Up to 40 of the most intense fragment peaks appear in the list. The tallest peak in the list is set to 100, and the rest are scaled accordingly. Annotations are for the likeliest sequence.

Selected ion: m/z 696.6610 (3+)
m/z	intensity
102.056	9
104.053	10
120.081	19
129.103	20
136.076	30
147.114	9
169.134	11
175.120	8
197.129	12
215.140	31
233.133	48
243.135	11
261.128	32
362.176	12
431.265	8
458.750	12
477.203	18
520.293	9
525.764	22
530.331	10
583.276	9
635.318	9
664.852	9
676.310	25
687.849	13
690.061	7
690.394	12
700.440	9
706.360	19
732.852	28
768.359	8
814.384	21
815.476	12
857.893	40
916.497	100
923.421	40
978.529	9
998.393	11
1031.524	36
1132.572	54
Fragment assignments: b8 923.421 | y14^2 857.893 | a2 215.140 | imm Y 136.076 | y12^2 732.852 | y11^2 676.310 | y8^2 525.764 | y13^2 814.384 | imm F 120.081 | b2 243.135 | imm M 104.053 | a1 102.056 | y9^2 583.276 | y1 175.120
Peptide: EIMSYIADDFREMTPNR (99%)
Monoisotopic mass: 2086.9452 Da; Precursor mass error: +7.6 ppm; Share of listed intensity explained: 37%; Bonds covered: 8 of 16; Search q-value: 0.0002; From protein: Protein DVU_0531 (DVU_0531, P33393); Location: 358-374; Species: Nitratidesulfovibrio vulgaris; Neutral mass: 2086.961 Da; Order not shown by the fragments: E1-I2, A7-D8, F10-N16
Likely also present: M(ox)LTDPIADMLTR (2+, m/z 696.85): b2 261.128 | b3 362.176 | b4 477.203 | y4 520.293 | y5 635.318 | y6 706.360 | y8 916.497 | y9 1031.524 | y10 1132.572

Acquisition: Species in the dataset: Nitratidesulfovibrio vulgaris str. Hildenborough and Methanococcus maripaludis S2. Sample conditions: material: whole cells; medium: CCMA medium, anaerobic, 37 °C; time: stationary phase. The protease here was trypsin. Instrument: Orbitrap Exploris 480; fragmentation: HCD.